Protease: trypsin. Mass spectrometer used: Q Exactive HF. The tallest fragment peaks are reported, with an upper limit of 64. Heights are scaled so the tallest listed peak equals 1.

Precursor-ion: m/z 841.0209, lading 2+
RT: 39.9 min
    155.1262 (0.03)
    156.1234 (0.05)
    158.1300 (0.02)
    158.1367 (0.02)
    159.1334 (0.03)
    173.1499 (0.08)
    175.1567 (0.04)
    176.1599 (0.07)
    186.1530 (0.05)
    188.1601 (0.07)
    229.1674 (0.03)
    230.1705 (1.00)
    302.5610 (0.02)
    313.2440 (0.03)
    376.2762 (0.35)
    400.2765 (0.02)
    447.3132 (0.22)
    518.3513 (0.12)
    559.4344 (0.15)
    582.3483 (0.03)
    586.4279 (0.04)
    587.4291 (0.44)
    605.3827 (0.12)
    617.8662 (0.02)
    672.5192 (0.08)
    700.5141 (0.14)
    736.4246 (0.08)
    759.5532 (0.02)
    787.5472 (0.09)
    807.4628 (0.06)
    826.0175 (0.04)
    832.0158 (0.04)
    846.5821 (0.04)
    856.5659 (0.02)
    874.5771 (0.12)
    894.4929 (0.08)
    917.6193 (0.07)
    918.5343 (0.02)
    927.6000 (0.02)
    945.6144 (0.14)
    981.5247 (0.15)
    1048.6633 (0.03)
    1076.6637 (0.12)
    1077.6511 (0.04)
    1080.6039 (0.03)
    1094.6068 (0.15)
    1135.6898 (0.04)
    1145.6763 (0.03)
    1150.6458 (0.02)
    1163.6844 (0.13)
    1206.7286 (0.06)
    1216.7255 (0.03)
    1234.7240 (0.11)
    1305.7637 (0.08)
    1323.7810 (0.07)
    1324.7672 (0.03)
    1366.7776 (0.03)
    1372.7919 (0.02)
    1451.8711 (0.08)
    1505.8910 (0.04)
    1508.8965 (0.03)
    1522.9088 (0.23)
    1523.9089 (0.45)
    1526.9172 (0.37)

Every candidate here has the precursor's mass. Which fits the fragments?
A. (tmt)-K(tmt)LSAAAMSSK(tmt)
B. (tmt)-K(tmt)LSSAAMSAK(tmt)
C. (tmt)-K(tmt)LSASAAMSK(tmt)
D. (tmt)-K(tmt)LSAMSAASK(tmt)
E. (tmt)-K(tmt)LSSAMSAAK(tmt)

E, i.e. (tmt)-K(tmt)LSSAMSAAK(tmt). Ion types: b and y; matched: 8 for A, 15 for B, 10 for C, 10 for D and 20 for E.

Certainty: 99%
Explained peaks: y1 = 376.2762; y2 = 447.3132; y3 = 518.3513; y4 = 605.3827; y5 = 736.4246; y6 = 807.4628; y7 = 894.4929; y8 = 981.5247; y9 = 1094.6068; b1 = 587.4291; b2 = 700.5141; b3 = 787.5472; b4 = 874.5771; b5 = 945.6144; b6 = 1076.6637; b7 = 1163.6844; b7²⁺ = 582.3483; b8 = 1234.7240; b8²⁺ = 617.8662; b9 = 1305.7637; b4-H2O = 856.5659; b5-H2O = 927.6000; b7-H2O = 1145.6763; b8-H2O = 1216.7255; a1 = 559.4344; a2 = 672.5192; a3 = 759.5532; a4 = 846.5821; a5 = 917.6193; a6 = 1048.6633; a7 = 1135.6898; a8 = 1206.7286; prec-H2O²⁺ = 832.0158; tag ion = 230.1705